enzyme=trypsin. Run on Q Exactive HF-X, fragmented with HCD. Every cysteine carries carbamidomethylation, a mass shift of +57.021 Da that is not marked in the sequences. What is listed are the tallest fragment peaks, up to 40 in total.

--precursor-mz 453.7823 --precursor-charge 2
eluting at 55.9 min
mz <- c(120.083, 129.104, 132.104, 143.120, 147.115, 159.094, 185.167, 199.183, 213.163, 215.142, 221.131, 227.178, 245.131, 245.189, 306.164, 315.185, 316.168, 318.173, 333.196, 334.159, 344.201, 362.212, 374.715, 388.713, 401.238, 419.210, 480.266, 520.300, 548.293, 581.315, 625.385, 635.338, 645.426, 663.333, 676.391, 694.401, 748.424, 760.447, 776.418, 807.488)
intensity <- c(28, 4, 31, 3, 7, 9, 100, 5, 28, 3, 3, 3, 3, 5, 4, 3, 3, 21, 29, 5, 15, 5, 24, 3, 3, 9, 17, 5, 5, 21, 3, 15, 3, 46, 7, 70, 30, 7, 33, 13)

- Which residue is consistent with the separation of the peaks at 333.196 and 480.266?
  Delta = 147.070; match: phenylalanine (F) (residue mass 147.068).

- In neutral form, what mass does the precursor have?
  The m/z less the proton mass (1.00728), all multiplied by 2, is 905.550 Da.

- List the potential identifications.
  VILTFWK (99%)

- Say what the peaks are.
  {"147.115": "y(1) +K", "333.196": "y(2) +W", "480.266": "y(3) +F", "581.315": "y(4) +T", "694.401": "y(5) +L", "807.488": "y(6) +I", "213.163": "b(2) +VI", "760.447": "b(6)", "129.104": "y(1)-H2O", "315.185": "y(2)-H2O", "316.168": "y(2)-NH3", "676.391": "y(5)-H2O", "185.167": "a(2)", "199.183": "int. IL-CO", "215.142": "int. LT", "227.178": "int. IL", "306.164": "int. FW-CO", "334.159": "int. FW", "344.201": "int. LTF-H2O", "362.212": "int. LTF", "548.293": "int. LTFW", "120.083": "imm(F)", "159.094": "imm(W)"}